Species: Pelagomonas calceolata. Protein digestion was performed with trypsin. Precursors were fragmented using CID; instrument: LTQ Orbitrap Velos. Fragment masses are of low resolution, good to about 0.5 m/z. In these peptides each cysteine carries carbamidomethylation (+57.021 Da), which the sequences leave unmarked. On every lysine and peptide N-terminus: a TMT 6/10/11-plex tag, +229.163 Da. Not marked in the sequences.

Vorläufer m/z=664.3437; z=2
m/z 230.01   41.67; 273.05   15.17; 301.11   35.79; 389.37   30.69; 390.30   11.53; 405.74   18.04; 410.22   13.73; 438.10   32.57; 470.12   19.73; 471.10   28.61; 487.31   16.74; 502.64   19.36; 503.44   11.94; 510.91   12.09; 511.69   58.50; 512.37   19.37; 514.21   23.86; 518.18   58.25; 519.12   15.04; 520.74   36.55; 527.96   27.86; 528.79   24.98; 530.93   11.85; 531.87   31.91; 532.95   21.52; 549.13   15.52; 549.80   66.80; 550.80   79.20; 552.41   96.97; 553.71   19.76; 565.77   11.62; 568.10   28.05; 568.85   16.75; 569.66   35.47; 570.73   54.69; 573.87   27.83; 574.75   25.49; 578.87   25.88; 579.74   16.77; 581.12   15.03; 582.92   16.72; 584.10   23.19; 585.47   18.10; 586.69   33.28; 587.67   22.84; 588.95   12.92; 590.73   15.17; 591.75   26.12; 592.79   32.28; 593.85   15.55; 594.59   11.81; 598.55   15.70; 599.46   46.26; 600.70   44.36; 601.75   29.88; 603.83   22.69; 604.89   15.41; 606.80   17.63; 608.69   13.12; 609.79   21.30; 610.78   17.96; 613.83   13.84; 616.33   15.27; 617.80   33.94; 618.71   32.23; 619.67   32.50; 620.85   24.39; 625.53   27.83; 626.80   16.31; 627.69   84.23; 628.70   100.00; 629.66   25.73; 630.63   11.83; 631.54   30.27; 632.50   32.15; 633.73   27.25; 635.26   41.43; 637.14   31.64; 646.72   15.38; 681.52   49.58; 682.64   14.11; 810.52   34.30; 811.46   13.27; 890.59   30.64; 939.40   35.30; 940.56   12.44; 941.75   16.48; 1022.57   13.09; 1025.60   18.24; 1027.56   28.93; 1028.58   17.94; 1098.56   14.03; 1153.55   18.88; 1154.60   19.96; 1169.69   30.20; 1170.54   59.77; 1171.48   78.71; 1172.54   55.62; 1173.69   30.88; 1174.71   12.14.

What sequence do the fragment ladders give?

The 2+ precursor at m/z 664.3437 corresponds to a neutral mass of 1326.673 Da.

y ions: C-terminus first, starting mass water plus a proton (19.018):
y 389.37: +370.35 = an open gap
y 518.18: +128.81 = E
y 890.59: +372.41 = a gap consistent with W + W
y 1027.56: +136.97 = H
Spacing between the final y ion and MH+: 300.12 = A with the terminal +229.16

b ladder, read from the N-terminal end, beginning with a proton (1.007):
b1 301.11: +300.10 = A with the terminal +229.16
b2 438.10: +136.99 = H
b3 552.41: +114.31 = N
b5 810.52: +258.11 = a gap consistent with E + E
b6 939.40: +128.88 = E
b8 1153.55: +214.15 = possibly D + V, or L/I + T
Spacing between the final b ion and MH+ minus water: 156.12 = R

Together the steps give AHN{258.11}E{214.15}R, with each open stretch written as its mass.

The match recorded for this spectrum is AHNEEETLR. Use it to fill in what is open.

EE weighs 258.085, for the gap of 258.11.
TL weighs 214.132, for the gap of 214.15.
Calculated mass 1326.673 Da; observed 1326.673 Da.

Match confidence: almost certain
Peak labels:
m/z 552.41: b3
m/z 518.18: y4
m/z 301.11: b1
m/z 939.40: b6
m/z 810.52: b5
m/z 438.10: b2
m/z 389.37: y3
m/z 890.59: y7
m/z 1027.56: y8
m/z 1153.55: b8
m/z 1028.58: y8 M+1
m/z 273.05: a1
m/z 519.12: y4 M+1
m/z 410.22: a2
m/z 811.46: b5 M+1
m/z 940.56: b6 M+1
m/z 390.30: y3 M+1